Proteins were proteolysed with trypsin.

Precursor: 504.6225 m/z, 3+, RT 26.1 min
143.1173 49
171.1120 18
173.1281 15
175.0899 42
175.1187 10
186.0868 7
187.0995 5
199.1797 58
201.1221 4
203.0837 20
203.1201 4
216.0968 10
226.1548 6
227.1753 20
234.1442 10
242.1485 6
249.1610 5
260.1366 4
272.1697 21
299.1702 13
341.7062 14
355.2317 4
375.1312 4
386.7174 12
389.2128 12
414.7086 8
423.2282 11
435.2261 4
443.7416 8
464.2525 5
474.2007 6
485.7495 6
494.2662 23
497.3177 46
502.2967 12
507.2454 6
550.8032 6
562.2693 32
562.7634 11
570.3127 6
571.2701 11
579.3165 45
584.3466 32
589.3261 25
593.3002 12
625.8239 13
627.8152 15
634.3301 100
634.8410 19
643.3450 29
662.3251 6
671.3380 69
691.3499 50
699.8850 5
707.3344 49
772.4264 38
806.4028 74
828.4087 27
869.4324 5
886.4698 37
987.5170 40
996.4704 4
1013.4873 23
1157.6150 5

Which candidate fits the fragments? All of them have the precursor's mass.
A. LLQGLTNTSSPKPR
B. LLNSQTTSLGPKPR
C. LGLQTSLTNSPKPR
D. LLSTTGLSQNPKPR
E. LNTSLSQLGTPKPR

Answer A: LLQGLTNTSSPKPR. The matched b and y ions number 18 for A, 7 for B, 8 for C, 7 for D and 5 for E.

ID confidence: 99%
Annotation: 175.1187 [y(1)], 272.1697 [y(2)], 497.3177 [y(4)], 249.1610 [y(4)^2], 584.3466 [y(5)], 772.4264 [y(7)], 386.7174 [y(7)^2], 886.4698 [y(8)], 443.7416 [y(8)^2], 987.5170 [y(9)], 494.2662 [y(9)^2], 550.8032 [y(10)^2], 1157.6150 [y(11)], 579.3165 [y(11)^2], 643.3450 [y(12)^2], 699.8850 [y(13)^2], 227.1753 [b(2)], 355.2317 [b(3)], 869.4324 [y(8)-17], 435.2261 [y(8)-17^2], 485.7495 [y(9)-17^2], 570.3127 [y(11)-18^2], 634.3301 [y(12)-18^2], 634.8410 [y(12)-17^2], 199.1797 [a(2)], 143.1173 [internal GL-28], 171.1120 [internal GL], 186.0868 [internal QG], 216.0968 [internal TN], 226.1548 [internal PK], 242.1485 [internal LQ], 299.1702 [internal LQG]